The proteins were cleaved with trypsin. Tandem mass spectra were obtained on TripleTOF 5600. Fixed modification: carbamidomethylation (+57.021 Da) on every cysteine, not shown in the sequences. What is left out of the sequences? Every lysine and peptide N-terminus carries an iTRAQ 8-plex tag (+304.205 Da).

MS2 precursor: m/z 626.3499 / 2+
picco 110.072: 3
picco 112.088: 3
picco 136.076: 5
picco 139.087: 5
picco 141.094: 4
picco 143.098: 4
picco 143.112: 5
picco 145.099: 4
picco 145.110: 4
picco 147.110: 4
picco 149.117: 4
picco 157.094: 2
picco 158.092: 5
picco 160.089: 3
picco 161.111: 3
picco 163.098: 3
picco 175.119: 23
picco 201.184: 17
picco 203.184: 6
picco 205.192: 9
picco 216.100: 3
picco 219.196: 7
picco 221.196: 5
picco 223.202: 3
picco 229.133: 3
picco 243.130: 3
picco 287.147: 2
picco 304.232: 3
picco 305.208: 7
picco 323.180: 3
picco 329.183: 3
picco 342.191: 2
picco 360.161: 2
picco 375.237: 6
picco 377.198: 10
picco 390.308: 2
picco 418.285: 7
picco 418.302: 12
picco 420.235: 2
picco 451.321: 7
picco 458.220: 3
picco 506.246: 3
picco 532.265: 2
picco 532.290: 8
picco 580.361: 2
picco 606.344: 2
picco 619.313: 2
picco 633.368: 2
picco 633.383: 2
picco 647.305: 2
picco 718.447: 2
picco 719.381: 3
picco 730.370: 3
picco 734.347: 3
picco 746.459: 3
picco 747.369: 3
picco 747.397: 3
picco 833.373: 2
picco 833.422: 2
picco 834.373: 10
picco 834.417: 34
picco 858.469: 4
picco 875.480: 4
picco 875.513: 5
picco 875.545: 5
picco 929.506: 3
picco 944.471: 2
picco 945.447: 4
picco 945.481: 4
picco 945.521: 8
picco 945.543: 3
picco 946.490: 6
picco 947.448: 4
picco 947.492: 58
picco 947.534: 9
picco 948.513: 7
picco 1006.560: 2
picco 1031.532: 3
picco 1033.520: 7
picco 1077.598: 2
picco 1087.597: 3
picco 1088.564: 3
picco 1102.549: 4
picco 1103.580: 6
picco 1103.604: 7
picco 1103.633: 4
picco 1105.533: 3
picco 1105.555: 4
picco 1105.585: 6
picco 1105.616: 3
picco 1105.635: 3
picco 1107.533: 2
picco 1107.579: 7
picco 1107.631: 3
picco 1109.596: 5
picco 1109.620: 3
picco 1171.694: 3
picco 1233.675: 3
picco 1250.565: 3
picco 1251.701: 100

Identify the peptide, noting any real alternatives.
ISQLEMAR (confidence 0.99)

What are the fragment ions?
y1 (175.12); y3 (377.20); y4 (506.25); y5 (619.31); y6 (747.37); y7 (834.42); b1 (418.30); b3 (633.38); b4 (746.46); b5 (875.51); b6 (1006.56); b7 (1077.60); y1-NH3 (158.09); y2-NH3 (229.13); a1 (390.31); parent (1251.70); R-NH3 immonium (112.09)

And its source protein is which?
FERM domain-containing protein (MSN, A0ABI7X2K5), residues 504 to 511.

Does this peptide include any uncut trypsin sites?
Missed cleavages: none.

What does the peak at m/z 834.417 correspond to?
The ion at m/z 834.417 is y7, corresponding to the last 7 residues (SQLEMAR), charge 1+.